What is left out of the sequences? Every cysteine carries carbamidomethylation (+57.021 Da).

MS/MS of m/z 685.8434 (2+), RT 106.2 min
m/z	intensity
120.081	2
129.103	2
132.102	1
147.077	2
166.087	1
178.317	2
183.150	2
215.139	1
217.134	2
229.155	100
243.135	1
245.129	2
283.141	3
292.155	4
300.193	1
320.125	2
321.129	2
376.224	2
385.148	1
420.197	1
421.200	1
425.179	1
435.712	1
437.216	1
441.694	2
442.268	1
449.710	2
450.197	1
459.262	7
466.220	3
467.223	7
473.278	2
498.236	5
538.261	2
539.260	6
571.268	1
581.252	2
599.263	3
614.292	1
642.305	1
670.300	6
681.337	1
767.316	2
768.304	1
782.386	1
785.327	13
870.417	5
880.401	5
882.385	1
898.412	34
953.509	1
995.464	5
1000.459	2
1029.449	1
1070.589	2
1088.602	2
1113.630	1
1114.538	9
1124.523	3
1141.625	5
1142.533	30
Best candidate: CTVTHADLPFPL
Match confidence: confident, 99%
Molecular formula: C62H95N15O18S | Explained intensity: 76% | Bonds covered: 7 of 11 | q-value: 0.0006 | Peptide ends: one end was not made by the enzyme | Order not shown by the fragments: C1-H5
Fragment ions: y_2 at 229.155; b_8 at 898.412; b_10 at 1142.533; b_7 at 785.327; a_10 at 1114.538; b_6 at 670.300; b_8-H2O at 880.401; a_8 at 870.417; b_9 at 995.464; b_9++ at 498.236; b_5 at 599.263; b_10-H2O at 1124.523; y_3 at 376.224; imm. F at 120.081; internal PF-CO at 217.134; internal PF at 245.129; y_4 at 473.278; b_5-H2O at 581.252; b_7-H2O at 767.316; b_8++ at 449.710; a_5 at 571.268; y_1 at 132.102; internal HADL at 437.216; a_6 at 642.305; internal THAD at 425.179

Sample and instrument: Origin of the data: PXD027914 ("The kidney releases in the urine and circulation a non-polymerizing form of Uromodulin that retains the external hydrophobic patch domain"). Material from Homo sapiens was analysed. Recorded for this sample: method: Orbitrap Fusion Lumos, chymotrypsin digest, EThcD. Enzymatic digestion was performed using chymotrypsin. Frag. method: HCD.